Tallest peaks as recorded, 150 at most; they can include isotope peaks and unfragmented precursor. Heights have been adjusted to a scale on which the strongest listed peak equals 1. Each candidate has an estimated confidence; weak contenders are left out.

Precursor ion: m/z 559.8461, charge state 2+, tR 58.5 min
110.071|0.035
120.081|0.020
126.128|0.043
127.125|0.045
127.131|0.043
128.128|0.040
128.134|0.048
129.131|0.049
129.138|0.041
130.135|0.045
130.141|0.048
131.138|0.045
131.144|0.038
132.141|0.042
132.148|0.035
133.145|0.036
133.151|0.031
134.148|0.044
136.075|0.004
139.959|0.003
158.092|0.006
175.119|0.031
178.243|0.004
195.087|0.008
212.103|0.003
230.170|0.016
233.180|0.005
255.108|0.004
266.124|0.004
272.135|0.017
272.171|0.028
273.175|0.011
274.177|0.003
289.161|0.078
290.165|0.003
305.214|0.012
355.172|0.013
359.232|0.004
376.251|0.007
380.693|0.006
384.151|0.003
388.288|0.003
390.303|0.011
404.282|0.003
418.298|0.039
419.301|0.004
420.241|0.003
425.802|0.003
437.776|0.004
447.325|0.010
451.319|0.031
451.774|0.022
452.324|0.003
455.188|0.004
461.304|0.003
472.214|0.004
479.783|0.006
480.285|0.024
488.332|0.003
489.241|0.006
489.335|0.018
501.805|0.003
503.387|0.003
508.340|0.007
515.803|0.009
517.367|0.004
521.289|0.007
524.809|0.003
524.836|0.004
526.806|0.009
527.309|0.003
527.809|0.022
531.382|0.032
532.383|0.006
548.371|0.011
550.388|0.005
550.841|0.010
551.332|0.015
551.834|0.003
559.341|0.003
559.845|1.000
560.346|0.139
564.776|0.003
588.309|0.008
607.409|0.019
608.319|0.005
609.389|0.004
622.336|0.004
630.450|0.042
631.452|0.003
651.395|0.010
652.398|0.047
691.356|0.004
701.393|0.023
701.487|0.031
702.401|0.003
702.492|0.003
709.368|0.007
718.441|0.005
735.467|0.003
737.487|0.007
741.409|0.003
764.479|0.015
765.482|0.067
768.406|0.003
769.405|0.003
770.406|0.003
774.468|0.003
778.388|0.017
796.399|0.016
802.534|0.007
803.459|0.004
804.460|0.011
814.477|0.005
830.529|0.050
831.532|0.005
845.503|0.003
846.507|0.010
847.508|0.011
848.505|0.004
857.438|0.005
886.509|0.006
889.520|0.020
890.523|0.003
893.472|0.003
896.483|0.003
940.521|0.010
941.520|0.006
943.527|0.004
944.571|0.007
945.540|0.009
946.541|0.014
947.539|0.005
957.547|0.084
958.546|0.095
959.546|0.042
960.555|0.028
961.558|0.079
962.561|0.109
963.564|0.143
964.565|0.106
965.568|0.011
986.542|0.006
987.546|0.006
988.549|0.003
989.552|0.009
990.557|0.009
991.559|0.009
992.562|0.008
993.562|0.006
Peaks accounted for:
mz,ion
175.119,y1
289.161,y2
489.241,y4
588.309,y5
701.393,y6
418.298,b1
531.382,b2
630.450,b3
701.487,b4
830.529,b5
944.571,b6
158.092,y1-NH3
272.135,y2-NH3
472.214,y4-NH3
390.303,a1
503.387,a2
802.534,a5
550.841,p-H2O++
551.332,p-NH3++
559.845,p++
305.214,intact tag
126.128,reporter
127.125,reporter
127.131,reporter
128.128,reporter
128.134,reporter
129.131,reporter
129.138,reporter
130.135,reporter
130.141,reporter
131.138,reporter
131.144,reporter
132.141,reporter
132.148,reporter
133.145,reporter
133.151,reporter
134.148,reporter
290.165,y2 M+1
419.301,b1 M+1
532.383,b2 M+1
551.834,p-NH3++ M+1
560.346,p++ M+1
631.452,b3 M+1
702.401,y6 M+1
702.492,b4 M+1
831.532,b5 M+1
Peptide candidates: {"[+304.2071]-LLVAENR": "about even", "[+304.2071]-ILVAENR": "about even"}
Leucine and isoleucine cannot be told apart here.

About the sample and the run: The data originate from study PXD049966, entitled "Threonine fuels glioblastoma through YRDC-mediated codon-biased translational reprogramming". Sample species: Homo sapiens. Proteolytic enzyme: trypsin. Measured on Orbitrap Fusion Lumos (HCD).